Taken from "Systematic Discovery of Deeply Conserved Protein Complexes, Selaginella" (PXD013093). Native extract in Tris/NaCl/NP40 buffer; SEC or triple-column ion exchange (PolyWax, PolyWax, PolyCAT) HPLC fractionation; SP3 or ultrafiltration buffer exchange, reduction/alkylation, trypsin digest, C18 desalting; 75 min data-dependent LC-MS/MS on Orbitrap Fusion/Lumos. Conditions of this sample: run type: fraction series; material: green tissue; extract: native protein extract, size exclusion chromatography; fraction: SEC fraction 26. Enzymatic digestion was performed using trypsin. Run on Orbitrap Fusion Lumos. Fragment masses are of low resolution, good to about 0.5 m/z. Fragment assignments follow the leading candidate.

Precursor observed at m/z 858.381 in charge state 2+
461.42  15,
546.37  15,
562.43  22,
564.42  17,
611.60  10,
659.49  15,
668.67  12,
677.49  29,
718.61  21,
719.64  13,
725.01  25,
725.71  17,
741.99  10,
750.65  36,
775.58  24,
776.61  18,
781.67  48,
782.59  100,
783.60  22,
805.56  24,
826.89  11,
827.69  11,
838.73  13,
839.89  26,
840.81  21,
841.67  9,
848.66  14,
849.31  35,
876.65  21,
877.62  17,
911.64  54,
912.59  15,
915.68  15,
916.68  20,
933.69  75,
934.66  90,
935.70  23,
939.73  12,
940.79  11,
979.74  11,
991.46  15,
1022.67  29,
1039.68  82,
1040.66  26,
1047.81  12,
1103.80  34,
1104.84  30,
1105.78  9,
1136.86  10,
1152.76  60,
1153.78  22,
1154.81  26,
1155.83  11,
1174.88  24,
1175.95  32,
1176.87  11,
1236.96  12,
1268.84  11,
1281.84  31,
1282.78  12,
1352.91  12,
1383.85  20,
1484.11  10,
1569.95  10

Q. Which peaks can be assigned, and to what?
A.
  562.43 y4
  782.59 y6 +GY
  911.64 y7 +E
  1039.68 y8 +Q
  1152.76 y9 +I
  1281.84 y10 +E
  1352.91 y11 +A
  750.65 y12^2 +F
  564.42 b5
  677.49 b6 +I
  805.56 b7 +Q
  934.66 b8 +E
  1154.81 b10 +GY
  1268.84 b11 +N
  1383.85 b12 +D
  1569.95 b13 +W
  1022.67 y8-17
  546.37 b5-18
  659.49 b6-18
  916.68 b8-18
  849.31 precursor-18^2
  783.60 y6 M+1
  912.59 y7 M+1
  935.70 b8 M+1
  1040.66 y8 M+1
  1153.78 y9 M+1
  1155.83 b10 M+1
  1282.78 y10 M+1

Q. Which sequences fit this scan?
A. SEFAEIQEGYNDWK - very high

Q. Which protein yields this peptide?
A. Uncharacterized protein (SELMODRAFT_271527, D8SFE6), residues 97 to 110; the same sequence is also encoded elsewhere (other genes: 1).

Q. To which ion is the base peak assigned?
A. Ion y6 is the peak at m/z 782.59: the last 6 residues (GYNDWK), charge 1+.

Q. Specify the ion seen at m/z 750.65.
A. Identity of m/z 750.65: y12^2 - the last 12 residues (FAEIQEGYNDWK), charge 2+.